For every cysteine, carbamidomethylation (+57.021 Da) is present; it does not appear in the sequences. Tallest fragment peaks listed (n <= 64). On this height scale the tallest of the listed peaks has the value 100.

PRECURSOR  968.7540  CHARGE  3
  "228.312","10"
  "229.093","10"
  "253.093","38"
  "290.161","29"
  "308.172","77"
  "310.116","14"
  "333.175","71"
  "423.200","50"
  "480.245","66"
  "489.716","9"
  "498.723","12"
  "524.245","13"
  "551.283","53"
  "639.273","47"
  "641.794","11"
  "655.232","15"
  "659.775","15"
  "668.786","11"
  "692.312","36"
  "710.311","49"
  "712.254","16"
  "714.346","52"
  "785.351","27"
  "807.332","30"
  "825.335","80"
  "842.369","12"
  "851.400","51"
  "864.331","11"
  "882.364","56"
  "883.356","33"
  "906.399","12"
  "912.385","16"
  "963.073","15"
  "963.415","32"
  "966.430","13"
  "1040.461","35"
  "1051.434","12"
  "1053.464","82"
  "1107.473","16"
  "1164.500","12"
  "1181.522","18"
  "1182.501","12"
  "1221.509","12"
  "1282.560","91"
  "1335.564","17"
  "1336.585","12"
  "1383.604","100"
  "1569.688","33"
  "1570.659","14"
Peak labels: 1383.604 (y(12)), 1282.560 (y(11)), 1053.464 (y(9)), 825.335 (b(8)), 308.172 (b(3)), 333.175 (y(3)), 480.245 (y(4)), 882.364 (b(9)), 551.283 (y(5)), 714.346 (y(6)), 851.400 (y(7)), 423.200 (b(4)), 710.311 (b(7)), 639.273 (b(6)), 253.093 (HD internal), 692.312 (y(12) 2+), 1040.461 (y(18) 2+), 1569.688 (y(13)), 963.415 (y(16) 2+), 807.332 (b(8)-H2O), 290.161 (b(3)-H2O), 785.351 (y(13) 2+), 1181.522 (y(10)), 1335.564 (b(13)), 1107.473 (b(11)), 963.073 (prec-NH3 3+), 659.775 (b(13)-NH3 2+), 310.116 (GHD internal), 524.245 (b(5)), 966.430 (y(8)), 1221.509 (b(12)), 1182.501 (y(21)-NH3 2+), 842.369 (y(14) 2+), 1164.500 (y(10)-NH3), 641.794 (y(11) 2+), 229.093 (NN internal)
Putative peptide: LGHDTDADGPQNNWTTQSDHYAFGEK (0.99)
Chemical formula: C124H174N36O46; Monoisotopic mass: 2903.2383 Da; Share of listed intensity explained: 88%; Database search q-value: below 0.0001; Source protein: Aminopeptidase (CCNA_02588, A0A0H3CB14); Protein's organism: Caulobacter vibrioides; Stretches of unproven order: L1-H3, G24-K26

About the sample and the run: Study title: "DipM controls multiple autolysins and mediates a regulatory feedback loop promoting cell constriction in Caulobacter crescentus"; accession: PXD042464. Origin (species): Caulobacter vibrioides. Conditions of this sample: strain: NA1000 derivative; material: cells; extract: anti-FLAG co-immunoprecipitation after formaldehyde crosslinking. The enzyme used for digestion was trypsin. Run on Q Exactive Plus, fragmented with HCD.